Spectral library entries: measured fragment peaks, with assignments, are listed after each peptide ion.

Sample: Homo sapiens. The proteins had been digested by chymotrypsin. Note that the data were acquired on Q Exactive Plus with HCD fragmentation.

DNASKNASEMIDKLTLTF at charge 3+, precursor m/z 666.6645
102.055	7	E immonium
104.053	19	M immonium
120.081	96	F immonium
129.102	20	?
166.072	5	?
166.086	100	y1
185.055	4	?
186.086	4	internal NA
187.144	7	internal LT-CO
199.071	4	?
202.082	6	a2
205.097	4	?
212.066	4	b2-H2O
213.051	4	b2-NH3
215.138	13	internal LT
216.134	5	internal SK
221.129	4	?
226.118	6	?
230.076	29	b2
244.128	12	internal DK
249.123	8	y2-H2O
267.133	50	y2
301.113	12	b3
355.066	4	?
357.213	5	internal IDK
359.028	15	?
370.134	6	b4-H2O
388.145	5	b4
429.087	4	?
440.252	4	?
458.257	5	internal DKLT
459.195	4	b9 2+
530.266	4	?
553.332	6	?
571.342	9	?
630.277	5	b6
654.377	7	?
661.323	4	?
672.389	8	?
684.284	4	b7-NH3
684.417	6	?
701.319	7	b7
702.304	4	?
748.330	4	?
750.851	6	b14-NH3 2+
767.459	6	?
787.879	4	?
788.351	4	b8
800.879	13	b15-H2O 2+
809.898	5	b15 2+
810.390	4	?
837.465	13	y7
842.906	4	?
843.916	4	?
857.927	5	b16-NH3 2+
882.356	5	?
900.363	6	b9-NH3
917.389	17	b9
932.540	4	y8-H2O
950.543	9	y8
1048.423	10	b10
1161.506	7	b11
1276.534	10	b12
1293.547	6	?
Match probability: 0.99

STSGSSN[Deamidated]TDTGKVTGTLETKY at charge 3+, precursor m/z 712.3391
102.055	10	E immonium
110.071	8	?
116.071	45	?
120.081	14	?
129.102	100	?
136.076	24	Y immonium
143.081	38	?
145.061	8	internal SG
161.092	60	a2
165.055	12	?
171.076	31	b2-H2O
182.081	41	y1
189.087	56	b2
201.087	16	?
201.124	8	internal VT
210.025	21	?
230.149	26	internal TK
233.165	9	?
247.111	16	?
253.119	9	?
258.108	19	b3-H2O
293.113	12	?
310.176	24	y2
341.183	7	?
411.224	19	y3
471.252	7	?
506.773	10	?
540.264	9	y4
597.308	16	?
597.818	9	?
602.324	7	?
608.307	8	?
610.321	10	?
612.263	10	b13 2+
643.639	9	?
649.353	9	y12 2+
653.335	8	y5
663.804	10	?
680.832	8	?
694.302	8	?
694.854	7	?
695.350	8	?
700.327	7	?
700.658	13	?
706.668	8	precursor-NH3 3+
757.381	13	y14 2+
757.895	9	?
811.414	9	y7
815.404	8	?
858.411	19	y16 2+
892.925	8	y17-H2O 2+
901.933	11	y17 2+
902.425	19	?
912.453	16	y8
921.441	11	y18-H2O 2+
930.441	28	y18 2+
941.472	7	?
964.948	8	y19-H2O 2+
973.961	52	y19 2+
1011.529	10	y9
1113.470	7	?
1128.448	11	?
1176.598	8	?
1297.681	8	y12
Match probability: 0.95

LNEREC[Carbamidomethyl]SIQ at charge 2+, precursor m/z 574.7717
101.071	5	Q immonium
102.055	4	E immonium
108.276	4	?
110.071	10	?
111.386	2	?
129.102	14	?
130.050	69	y1-NH3
136.076	4	?
141.102	2	?
147.076	100	y1
156.077	6	?
169.097	2	?
173.128	5	internal SI-CO
178.053	2	?
182.081	2	?
183.113	3	internal SI-H2O
200.139	2	a2
201.123	2	internal SI
210.025	2	?
211.108	2	b2-NH3
228.134	6	b2
240.134	2	?
260.160	9	y2
382.173	2	?
387.682	2	y6-H2O 2+
390.685	6	?
391.180	4	?
399.693	4	?
401.677	2	b6 2+
422.687	2	?
431.198	3	?
433.230	2	?
436.187	3	b7-H2O 2+
445.197	3	b7 2+
478.734	5	?
487.738	9	?
513.276	3	b4
536.928	2	?
537.265	2	?
642.321	3	b5
694.404	4	?
711.344	3	?
741.463	2	?
747.344	2	?
758.289	3	?
774.355	4	y6-H2O
775.346	2	y6-NH3
776.297	2	?
792.367	3	y6
802.348	8	b6
859.366	2	?
861.385	18	a7
871.371	20	b7-H2O
889.382	48	b7
921.412	8	y7
944.452	3	?
956.451	2	?
957.456	3	?
972.456	4	?
974.471	60	a8
984.447	3	b8-H2O
1002.466	37	b8
1018.416	2	y8-NH3
1035.452	6	y8
Match probability: 0.99